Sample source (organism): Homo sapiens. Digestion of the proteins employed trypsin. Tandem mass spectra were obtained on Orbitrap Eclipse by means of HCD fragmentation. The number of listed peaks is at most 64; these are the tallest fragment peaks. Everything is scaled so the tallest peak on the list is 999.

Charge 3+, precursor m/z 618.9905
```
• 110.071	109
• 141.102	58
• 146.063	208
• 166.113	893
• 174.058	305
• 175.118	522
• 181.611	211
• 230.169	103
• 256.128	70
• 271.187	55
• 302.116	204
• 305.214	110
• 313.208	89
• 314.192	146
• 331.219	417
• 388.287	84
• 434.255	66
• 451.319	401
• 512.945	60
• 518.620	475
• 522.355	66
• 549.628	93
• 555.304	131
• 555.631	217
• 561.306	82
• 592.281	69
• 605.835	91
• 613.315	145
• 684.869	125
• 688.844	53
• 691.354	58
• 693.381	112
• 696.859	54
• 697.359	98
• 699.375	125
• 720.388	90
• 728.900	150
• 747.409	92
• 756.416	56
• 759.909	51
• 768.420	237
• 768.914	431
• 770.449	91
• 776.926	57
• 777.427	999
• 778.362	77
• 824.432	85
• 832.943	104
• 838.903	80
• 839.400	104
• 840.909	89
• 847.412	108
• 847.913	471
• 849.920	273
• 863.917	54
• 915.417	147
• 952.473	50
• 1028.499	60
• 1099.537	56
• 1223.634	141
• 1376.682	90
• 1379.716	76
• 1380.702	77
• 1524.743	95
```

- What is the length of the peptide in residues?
  The peptide is 12 residues long.

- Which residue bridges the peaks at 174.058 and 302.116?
  Peak-to-peak difference 128.058; matches glutamine (Q), residue mass 128.059.

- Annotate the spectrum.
  175.118 y1 +R; 331.219 y2 +R; 166.113 y2^2; 693.381 y8^2; 728.900 y9^2 +A; 777.427 y10^2 +P; 518.620 y10^3; 561.306 y11^3 +Q; 174.058 b1 +[Acetyl]-M; 302.116 b2 +Q; 1524.743 b10; 313.208 y2-18; 314.192 y2-17; 592.281 y4-17; 778.362 y5-17; 605.835 y6-17^2; 684.869 y8-17^2; 720.388 y9-17^2; 768.420 y10-18^2; 768.914 y10-17^2; 832.943 y11-17^2; 146.063 a1; 613.315 precursor-17^3; 256.128 internal PAS; 305.214 whole tag

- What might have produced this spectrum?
  [Acetyl]-MQPASAK[TMTpro]WYDRR [high, 99%]